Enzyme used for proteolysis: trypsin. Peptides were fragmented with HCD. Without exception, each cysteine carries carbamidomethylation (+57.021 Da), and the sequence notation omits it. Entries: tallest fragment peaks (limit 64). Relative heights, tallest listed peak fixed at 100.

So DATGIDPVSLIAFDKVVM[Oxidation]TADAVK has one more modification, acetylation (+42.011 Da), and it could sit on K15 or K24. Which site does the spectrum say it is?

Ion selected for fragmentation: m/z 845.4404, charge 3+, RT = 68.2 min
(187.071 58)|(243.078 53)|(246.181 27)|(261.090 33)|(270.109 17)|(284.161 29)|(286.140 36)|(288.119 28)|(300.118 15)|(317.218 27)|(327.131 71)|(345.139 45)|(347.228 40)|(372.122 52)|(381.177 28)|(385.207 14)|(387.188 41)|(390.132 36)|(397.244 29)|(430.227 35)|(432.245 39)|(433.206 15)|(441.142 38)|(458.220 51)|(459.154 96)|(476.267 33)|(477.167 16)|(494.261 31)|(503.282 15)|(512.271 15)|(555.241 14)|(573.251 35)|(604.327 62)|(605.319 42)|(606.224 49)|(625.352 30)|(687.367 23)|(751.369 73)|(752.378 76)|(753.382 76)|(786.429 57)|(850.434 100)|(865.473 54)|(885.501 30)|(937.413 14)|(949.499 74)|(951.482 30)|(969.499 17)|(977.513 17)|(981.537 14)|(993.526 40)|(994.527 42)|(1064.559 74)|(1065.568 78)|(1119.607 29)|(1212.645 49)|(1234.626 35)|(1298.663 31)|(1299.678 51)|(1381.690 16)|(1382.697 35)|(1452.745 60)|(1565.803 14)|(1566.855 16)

The location is K15: DATGIDPVSLIAFDK[Acetyl]VVM[Oxidation]TADAVK. Supporting ion data: y6+ at 604.327, y8+ at 850.434 and y9+ at 949.499. Fit: K15, not K24.

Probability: 0.90
Fragment matches: 246.18 -> y2+ | 317.22 -> y3+ | 432.25 -> y4+ | 503.28 -> y5+ | 604.33 -> y6+ | 751.37 -> y7+ | 850.43 -> y8+ | 949.50 -> y9+ | 1119.61 -> y10+ | 1234.63 -> y11+ | 1381.69 -> y12+ | 1452.75 -> y13+ | 1565.80 -> y14+ | 981.54 -> y18++ | 187.07 -> b2+ | 288.12 -> b3+ | 345.14 -> b4+ | 458.22 -> b5+ | 573.25 -> b6+ | 969.50 -> b10+ | 687.37 -> y7-CH4SO+ | 885.50 -> y9-CH4SO+ | 270.11 -> b3-H2O+ | 327.13 -> b4-H2O+ | 555.24 -> b6-H2O+ | 951.48 -> b10-H2O+ | 1064.56 -> b11-H2O+ | 430.23 -> a5+ | 284.16 -> internal-PVS | 286.14 -> internal-DK[Acetyl] | 385.21 -> internal-DK[Acetyl]V | 387.19 -> internal-TGID | 397.24 -> internal-PVSL | 433.21 -> internal-FDK[Acetyl] | 1065.57 -> b11-H2O+ iso1